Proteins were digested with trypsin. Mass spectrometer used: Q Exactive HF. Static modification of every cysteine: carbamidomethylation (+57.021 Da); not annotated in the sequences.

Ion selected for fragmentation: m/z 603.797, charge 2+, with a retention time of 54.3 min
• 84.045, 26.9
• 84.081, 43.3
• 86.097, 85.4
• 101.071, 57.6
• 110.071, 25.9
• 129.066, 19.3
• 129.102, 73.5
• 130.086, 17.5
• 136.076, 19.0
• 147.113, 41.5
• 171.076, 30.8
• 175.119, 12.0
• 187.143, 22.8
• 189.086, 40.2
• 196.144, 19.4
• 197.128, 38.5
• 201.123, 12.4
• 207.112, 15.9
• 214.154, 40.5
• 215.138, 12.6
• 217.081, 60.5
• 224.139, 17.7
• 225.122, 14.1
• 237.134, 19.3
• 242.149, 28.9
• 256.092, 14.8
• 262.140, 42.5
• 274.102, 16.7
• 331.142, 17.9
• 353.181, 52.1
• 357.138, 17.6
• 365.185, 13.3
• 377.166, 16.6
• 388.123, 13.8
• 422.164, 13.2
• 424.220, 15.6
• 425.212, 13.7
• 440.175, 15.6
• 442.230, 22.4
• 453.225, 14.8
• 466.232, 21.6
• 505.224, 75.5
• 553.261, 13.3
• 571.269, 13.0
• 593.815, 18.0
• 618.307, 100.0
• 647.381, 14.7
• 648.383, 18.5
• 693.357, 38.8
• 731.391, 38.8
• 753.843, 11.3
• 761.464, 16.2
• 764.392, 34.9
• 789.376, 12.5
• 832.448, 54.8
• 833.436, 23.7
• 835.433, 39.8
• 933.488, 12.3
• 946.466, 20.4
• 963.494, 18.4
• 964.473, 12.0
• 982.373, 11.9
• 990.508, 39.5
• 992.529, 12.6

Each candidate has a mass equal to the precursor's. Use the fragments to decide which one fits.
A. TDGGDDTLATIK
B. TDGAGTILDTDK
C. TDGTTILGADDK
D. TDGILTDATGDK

C (TDGTTILGADDK).

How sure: almost certain, 99%
Ions assigned: 147.113 [y1], 262.140 [y2], 377.166 [y3], 505.224 [y5], 618.307 [y6], 731.391 [y7], 933.488 [y9], 990.508 [y10], 217.081 [b2], 274.102 [b3], 129.102 [y1-H2O], 130.086 [y1-NH3], 256.092 [b3-H2O], 357.138 [b4-H2O], 571.269 [b6-H2O], 189.086 [a2], 84.081 [imm(K-NH3)], 86.097 [imm(L/I)]
Probably mixed in: QLQAAGGITSMK, charge 2, m/z 602.82; its peaks: 242.149 [b2], 365.185 [y3], 466.232 [y4], 693.357 [y7], 764.392 [y8], 835.433 [y9], 963.494 [y10]